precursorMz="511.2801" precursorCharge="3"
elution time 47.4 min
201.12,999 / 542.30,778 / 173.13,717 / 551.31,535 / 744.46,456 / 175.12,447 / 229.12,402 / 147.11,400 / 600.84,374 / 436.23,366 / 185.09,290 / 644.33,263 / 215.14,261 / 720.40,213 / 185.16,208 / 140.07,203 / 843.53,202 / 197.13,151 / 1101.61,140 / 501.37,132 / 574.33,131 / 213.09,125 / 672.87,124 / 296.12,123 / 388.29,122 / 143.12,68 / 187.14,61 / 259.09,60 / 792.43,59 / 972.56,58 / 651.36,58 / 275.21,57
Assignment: ETTVEEVNEILKK
Confidence: 0.99
Mods: none
Chemical formula: C66H114N16O25
Mass error: +2.8 ppm
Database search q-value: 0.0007
Precursor neutral mass: 1530.818 Da
Order not fixed by the main ion series: E1-T2, N8-E9
Annotated peaks:
* 147.11 = y1
* 275.21 = y2
* 388.29 = y3
* 501.37 = y4
* 744.46 = y6
* 843.53 = y7
* 972.56 = y8
* 1101.61 = y9
* 551.31 = y9++
* 600.84 = y10++
* 651.36 = y11++
* 542.30 = y9-H2O++
* 213.09 = b2-H2O
* 173.13 = int. TV-CO
* 201.12 = int. TV
* 229.12 = int. VE
* 259.09 = int. EE

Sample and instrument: The sample: organism: Homo sapiens; material: dental calculus (ancient). Enzymatic digestion was performed using trypsin. Instrument | Q Exactive HF.